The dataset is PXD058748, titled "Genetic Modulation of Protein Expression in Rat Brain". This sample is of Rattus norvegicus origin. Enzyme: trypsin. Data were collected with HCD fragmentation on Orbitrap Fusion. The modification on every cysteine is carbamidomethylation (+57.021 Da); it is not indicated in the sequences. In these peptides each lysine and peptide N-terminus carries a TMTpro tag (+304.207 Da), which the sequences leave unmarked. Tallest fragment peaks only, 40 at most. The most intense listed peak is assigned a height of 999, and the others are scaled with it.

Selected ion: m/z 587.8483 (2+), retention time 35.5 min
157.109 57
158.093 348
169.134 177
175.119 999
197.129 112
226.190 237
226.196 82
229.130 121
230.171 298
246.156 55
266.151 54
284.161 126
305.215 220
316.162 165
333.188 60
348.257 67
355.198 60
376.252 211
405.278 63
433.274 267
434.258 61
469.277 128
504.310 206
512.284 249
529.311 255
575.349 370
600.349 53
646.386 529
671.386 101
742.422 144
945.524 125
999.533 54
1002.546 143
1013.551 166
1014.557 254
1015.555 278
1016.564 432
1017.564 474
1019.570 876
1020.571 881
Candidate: QAAAPVSAR
Confidence: almost certain
Also possible: none
Mods: only the fixed ones; Elemental formula: C44[13C]7H88N14[15N]2O15; Bonds covered: 7 of 8; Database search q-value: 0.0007; From protein: WD repeat-containing protein 7 (Wdr7, Q9ERH3); Observed mass: 1173.682 Da; Residues whose order the peaks leave open: P5-V6
Fragment annotation:
157.109 57 y1-H2O
158.093 348 y1-NH3
169.134 177 int. PV-CO
175.119 999 y1
197.129 112 int. PV
226.190 237 ?
226.196 82 ?
229.130 121 y2-NH3
230.171 298 ?
246.156 55 y2
266.151 54 int. PVS-H2O
284.161 126 int. PVS
305.215 220 tag ion
316.162 165 y3-NH3
333.188 60 y3
348.257 67 ?
355.198 60 int. APVS
376.252 211 ?
405.278 63 a1
433.274 267 b1
434.258 61 ?
469.277 128 ?
504.310 206 b2
512.284 249 y5-NH3
529.311 255 y5
575.349 370 b3
600.349 53 y6
646.386 529 b4
671.386 101 y7
742.422 144 y8
945.524 125 ?
999.533 54 ?
1002.546 143 ?
1013.551 166 ?
1014.557 254 ?
1015.555 278 ?
1016.564 432 ?
1017.564 474 ?
1019.570 876 ?
1020.571 881 ?